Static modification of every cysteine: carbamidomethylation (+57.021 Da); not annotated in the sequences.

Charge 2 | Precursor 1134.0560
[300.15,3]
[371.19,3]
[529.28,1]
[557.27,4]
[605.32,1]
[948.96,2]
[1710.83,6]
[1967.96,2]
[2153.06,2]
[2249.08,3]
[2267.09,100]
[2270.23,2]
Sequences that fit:
1. DLAAWPGVNSASVEHQWFRP	low
Neutral mass: 2266.097 Da
Interpreted peaks: 605.32 y4 | 1710.83 y15 | 948.96 y16++ | 1967.96 y17 | 300.15 b3 | 371.19 b4 | 557.27 b5 | 529.28 a5 | 2267.09 parent

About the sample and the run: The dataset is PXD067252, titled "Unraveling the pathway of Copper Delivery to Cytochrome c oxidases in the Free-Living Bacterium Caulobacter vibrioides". Organism: Caulobacter vibrioides NA1000. Experimental condition: strain: NA1000; material: whole cells. Proteins were cut into peptides with trypsin. Source instrument: timsTOF Pro.